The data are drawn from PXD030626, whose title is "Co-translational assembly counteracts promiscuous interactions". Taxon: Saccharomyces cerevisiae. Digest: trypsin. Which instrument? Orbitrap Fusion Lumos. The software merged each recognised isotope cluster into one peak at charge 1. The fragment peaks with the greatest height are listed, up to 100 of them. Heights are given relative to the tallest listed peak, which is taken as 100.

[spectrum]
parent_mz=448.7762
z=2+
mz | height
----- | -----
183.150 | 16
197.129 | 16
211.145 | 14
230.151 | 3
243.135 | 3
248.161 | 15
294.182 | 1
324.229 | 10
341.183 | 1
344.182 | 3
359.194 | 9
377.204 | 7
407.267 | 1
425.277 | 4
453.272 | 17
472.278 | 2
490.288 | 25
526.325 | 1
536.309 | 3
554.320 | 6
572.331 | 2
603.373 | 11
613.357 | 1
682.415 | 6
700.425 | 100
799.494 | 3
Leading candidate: PVPILETK (high, 99%)
Modifications: none
Chemical formula: C42H73N9O12
Error: -0.0 ppm
Bonds covered: 6 of 7
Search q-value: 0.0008
Protein: Acetyl-CoA carboxylase (ACC1, Q00955)
Residues: 1817-1824
Observed mass: 895.538 Da
Order taken from the database: T7-K8
Assignments:
internal PI-CO 183.15
b(2) 197.13
internal PI 211.15
y(2)-H2O 230.15
internal LE 243.14
y(2) 248.16
b(3) 294.18
internal PIL 324.23
internal LET 344.18
y(3)-H2O 359.19
y(3) 377.20
b(4) 407.27
internal PILE 453.27
y(4)-H2O 472.28
y(4) 490.29
internal PILET 554.32
y(5) 603.37
y(6)-H2O 682.42
y(6) 700.43
y(7) 799.49